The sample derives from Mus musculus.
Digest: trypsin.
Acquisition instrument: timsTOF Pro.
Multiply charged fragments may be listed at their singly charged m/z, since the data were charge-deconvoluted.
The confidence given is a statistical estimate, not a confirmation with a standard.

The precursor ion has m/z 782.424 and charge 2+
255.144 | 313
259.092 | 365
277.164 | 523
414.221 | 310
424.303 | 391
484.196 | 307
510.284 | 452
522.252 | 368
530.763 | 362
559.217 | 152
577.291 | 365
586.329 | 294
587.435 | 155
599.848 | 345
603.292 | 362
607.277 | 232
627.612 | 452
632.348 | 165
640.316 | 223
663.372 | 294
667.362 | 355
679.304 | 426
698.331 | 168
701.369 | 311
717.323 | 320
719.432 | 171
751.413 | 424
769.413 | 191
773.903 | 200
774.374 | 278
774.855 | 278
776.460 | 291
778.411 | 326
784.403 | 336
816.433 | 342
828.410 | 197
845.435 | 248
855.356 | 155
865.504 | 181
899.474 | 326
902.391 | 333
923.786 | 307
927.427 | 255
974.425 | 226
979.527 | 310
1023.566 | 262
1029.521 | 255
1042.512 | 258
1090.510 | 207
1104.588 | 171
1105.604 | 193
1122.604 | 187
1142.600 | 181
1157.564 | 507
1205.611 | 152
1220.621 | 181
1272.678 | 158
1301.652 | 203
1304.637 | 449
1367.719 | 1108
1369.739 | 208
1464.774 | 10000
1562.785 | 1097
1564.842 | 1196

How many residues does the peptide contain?
A total of 13 residues.

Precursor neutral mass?
Result 1562.833 Da; calc: (m/z − 1.00728) × 2.

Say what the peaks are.
ion	m/z
y4	586.329
y8	1029.521
y9	1157.564
y11	1367.719
y12	1464.774
b6	663.372
b11	1304.637
precursor-NH3++	773.903

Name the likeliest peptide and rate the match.
#1 VPPLQQSLDYYLK (95%)

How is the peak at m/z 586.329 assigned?
The peak at m/z 586.329 comes from y4, that is, the last 4 residues (YYLK), charge 1+.

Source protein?
Carnitine O-acetyltransferase (Crat, P47934), residues 40 to 52.

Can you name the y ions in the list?
y4, y8, y9, y11 and y12.